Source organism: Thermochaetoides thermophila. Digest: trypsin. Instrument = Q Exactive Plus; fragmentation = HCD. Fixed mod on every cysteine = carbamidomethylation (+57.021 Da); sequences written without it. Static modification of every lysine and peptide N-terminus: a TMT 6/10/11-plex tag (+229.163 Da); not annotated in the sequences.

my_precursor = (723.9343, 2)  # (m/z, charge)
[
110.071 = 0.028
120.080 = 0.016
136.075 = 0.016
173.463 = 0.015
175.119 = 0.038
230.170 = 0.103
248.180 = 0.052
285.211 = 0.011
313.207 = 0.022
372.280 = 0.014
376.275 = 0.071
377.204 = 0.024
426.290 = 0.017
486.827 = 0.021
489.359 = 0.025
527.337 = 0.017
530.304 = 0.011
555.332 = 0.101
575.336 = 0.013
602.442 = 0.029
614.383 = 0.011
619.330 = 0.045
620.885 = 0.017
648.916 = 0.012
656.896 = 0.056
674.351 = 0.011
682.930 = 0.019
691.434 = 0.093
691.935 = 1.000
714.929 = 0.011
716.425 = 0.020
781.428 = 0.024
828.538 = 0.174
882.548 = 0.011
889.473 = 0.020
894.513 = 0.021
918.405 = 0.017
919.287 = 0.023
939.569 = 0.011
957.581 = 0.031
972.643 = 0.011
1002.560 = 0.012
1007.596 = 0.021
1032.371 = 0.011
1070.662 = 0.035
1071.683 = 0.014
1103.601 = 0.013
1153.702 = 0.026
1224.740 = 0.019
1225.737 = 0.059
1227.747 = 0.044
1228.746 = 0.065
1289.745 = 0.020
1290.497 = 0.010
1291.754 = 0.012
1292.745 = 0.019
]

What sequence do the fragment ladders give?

Precursor at m/z 723.9343 and 2+, hence neutral mass 1445.854 Da.

y series from the C-terminal end, starting value H2O + H+ (19.018):
y1 376.275: +357.257 = K(+229.16)
y2 489.359: +113.084 = L/I
y3 602.442: +113.083 = L/I
y5 828.538: +226.096 = a gap that may be E + P (this step gives no order)
y6 957.581: +129.043 = E
y7 1070.662: +113.081 = L/I
End of the y ladder to MH+: 376.20 = M(+15.99) with the terminal +229.16

Beginning at a proton (1.007), read the b ions from the N-terminus:
b1 377.204: +376.197 = M(+15.99) with the terminal +229.16
b3 619.330: +242.126 = a gap that may be E + L/I (this step gives no order)

Together the steps give M(+15.99)LE[gap 226.096]LLK, with each open stretch written as its mass. Leu and Ile weigh the same, so both are written L.

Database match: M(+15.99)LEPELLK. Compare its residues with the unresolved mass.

226.096 Da is PE, whose residues add up to 226.095.
Calculated mass 1445.857 Da; observed 1445.854 Da.

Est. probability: 99%
Assignments: y1 = 376.275, y2 = 489.359, y3 = 602.442, y5 = 828.538, y6 = 957.581, y7 = 1070.662, b1 = 377.204, b3 = 619.330, y6-H2O = 939.569, b2-CH4SO = 426.290, b3-CH4SO = 555.332, b5-CH4SO = 781.428, b6-CH4SO = 894.513, b7-CH4SO = 1007.596, precursor-CH4SO(2+) = 691.935, precursor-H2O(2+) = 714.929, cleaved tag = 230.170